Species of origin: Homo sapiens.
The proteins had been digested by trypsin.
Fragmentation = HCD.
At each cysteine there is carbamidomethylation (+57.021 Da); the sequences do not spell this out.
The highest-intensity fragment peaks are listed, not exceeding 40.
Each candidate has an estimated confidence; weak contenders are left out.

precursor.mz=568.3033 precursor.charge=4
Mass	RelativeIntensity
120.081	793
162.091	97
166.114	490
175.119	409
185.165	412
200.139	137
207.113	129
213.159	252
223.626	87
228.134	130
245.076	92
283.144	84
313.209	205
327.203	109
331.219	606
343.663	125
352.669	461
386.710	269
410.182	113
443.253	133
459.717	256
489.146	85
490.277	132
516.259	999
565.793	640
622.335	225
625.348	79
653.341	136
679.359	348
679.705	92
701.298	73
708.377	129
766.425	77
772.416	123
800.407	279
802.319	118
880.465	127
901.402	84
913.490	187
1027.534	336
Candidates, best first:
* FSVRYFLNLVLVDEEDRR - almost certain
Modifications: none
Formula: C103H160N28O30
Monoisotopic mass: 2269.1855 Da
Precursor error: -0.6 ppm
Matched intensity: 89%
Bonds covered: 14 of 17
From protein: Vacuolar protein sorting-associated protein 26A (VPS26A, O75436)
Residues: 268-285
Protein's organism: Homo sapiens
Residues the ladder does not order: S2-R4
Annotation: 120.08 -> imm(F) | 166.11 -> y2 2+ | 175.12 -> y1 | 185.17 -> internal LV-CO | 200.14 -> internal LN-CO | 207.11 -> a2 | 213.16 -> internal LV | 223.63 -> y3 2+ | 228.13 -> internal LN | 245.08 -> internal DE | 313.21 -> y2-H2O | 327.20 -> internal NLV | 331.22 -> y2 | 343.66 -> y5-H2O 2+ | 352.67 -> y5 2+ | 410.18 -> y6 2+ | 459.72 -> y7 2+ | 489.15 -> internal DEED | 490.28 -> b4 | 516.26 -> y8 2+ | 565.79 -> y9 2+ | 622.34 -> y10 2+ | 625.35 -> a5 | 653.34 -> b5 | 679.36 -> y11 2+ | 708.38 -> y17 3+ | 772.42 -> a6 | 800.41 -> b6 | 901.40 -> y7-NH3 | 913.49 -> b7 | 1027.53 -> b8